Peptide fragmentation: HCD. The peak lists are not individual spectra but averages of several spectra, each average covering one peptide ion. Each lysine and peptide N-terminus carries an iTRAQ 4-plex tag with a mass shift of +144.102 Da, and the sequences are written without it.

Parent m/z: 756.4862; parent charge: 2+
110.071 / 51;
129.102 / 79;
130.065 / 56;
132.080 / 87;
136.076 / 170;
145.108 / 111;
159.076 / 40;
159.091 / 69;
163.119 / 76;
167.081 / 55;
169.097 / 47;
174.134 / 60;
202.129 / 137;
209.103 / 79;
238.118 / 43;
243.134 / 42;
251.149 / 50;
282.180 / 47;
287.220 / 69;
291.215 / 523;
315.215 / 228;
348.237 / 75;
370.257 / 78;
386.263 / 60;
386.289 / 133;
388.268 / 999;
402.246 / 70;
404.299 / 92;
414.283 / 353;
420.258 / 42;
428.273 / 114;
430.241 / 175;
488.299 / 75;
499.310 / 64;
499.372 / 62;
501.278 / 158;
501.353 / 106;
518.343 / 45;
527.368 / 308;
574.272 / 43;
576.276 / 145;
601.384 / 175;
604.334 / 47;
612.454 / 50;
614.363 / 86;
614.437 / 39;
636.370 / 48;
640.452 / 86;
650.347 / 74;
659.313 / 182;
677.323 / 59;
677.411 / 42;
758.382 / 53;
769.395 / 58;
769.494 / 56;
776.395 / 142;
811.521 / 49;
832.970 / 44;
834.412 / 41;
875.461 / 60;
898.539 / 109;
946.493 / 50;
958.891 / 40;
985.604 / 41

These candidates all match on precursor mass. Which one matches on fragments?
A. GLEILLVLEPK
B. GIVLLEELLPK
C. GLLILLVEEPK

The answer is B. Totals of matched b and y ions: 4 for A, 12 for B and 4 for C.

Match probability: 0.99
Fragment matches: cleaved tag at 145.11 | a(1) at 174.13 | b(1) at 202.13 | LE internal at 243.13 | a(2) at 287.22 | y(1) at 291.22 | b(2) at 315.22 | y(2)-H2O at 370.26 | a(3) at 386.29 | y(2) at 388.27 | b(3) at 414.28 | a(4) at 499.37 | y(3) at 501.35 | b(4) at 527.37 | a(5) at 612.45 | y(4) at 614.44 | b(5) at 640.45 | b(6) at 769.49 | b(7) at 898.54 | y(7) at 985.60